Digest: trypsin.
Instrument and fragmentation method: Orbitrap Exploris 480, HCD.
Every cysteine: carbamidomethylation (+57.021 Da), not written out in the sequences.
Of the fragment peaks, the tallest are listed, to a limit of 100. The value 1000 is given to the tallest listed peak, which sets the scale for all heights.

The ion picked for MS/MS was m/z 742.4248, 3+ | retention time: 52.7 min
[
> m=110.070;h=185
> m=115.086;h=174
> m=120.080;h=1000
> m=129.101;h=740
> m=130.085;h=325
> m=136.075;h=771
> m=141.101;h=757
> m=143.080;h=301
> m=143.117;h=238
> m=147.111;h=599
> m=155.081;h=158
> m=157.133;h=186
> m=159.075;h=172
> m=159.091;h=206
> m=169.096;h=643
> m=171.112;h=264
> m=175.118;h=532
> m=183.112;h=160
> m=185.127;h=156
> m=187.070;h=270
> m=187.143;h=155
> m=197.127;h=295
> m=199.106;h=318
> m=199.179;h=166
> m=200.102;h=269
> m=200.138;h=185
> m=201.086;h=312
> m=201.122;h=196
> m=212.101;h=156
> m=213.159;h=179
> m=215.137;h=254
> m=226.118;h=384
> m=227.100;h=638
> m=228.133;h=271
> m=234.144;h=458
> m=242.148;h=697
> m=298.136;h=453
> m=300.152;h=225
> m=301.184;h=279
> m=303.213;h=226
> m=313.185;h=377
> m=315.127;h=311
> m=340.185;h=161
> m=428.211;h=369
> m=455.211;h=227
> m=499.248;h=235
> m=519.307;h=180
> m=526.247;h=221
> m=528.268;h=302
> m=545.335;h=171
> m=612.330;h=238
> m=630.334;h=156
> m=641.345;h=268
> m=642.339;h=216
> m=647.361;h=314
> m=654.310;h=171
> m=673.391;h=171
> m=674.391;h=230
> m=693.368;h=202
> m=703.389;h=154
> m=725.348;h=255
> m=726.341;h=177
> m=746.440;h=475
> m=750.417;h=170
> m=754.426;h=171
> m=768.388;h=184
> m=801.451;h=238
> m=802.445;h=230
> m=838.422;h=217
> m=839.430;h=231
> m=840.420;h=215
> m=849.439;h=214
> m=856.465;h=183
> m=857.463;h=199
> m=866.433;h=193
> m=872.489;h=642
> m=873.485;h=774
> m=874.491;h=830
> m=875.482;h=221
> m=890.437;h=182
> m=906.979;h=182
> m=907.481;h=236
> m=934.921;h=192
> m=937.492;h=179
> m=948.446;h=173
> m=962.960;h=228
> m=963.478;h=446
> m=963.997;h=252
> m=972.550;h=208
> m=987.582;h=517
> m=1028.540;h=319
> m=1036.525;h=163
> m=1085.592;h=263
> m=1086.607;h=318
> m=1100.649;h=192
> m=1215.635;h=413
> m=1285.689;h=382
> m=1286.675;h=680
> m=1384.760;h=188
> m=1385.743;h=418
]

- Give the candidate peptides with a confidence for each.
  1. AAVAEGIVAGGGTALLQVQTALSK [secure, 99%]

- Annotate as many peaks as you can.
  874.49 [y8+]; 129.10 [y1-H2O+]; 242.15 [b3+]; 147.11 [y1+]; 987.58 [y9+]; 746.44 [y7+]; 234.14 [y2+]; 313.19 [b4+]; 130.09 [y1-NH3+]; 647.36 [y6+]; 143.08 [b2+]; 228.13 [int. VAG]; 612.33 [b7+]; 499.25 [b6+]; 300.15 [int. VAE]; 857.46 [y8-NH3+]; 201.12 [y4-NH3++]; 1100.65 [y10+]; 856.47 [y8-H2O+]; 519.31 [y5+]; 115.09 [a2+]; 1036.53 [b13-H2O+]; 630.33 [y6-NH3+]

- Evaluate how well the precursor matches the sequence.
  Since the calculated m/z is 742.4215, the error works out to +4.4 ppm.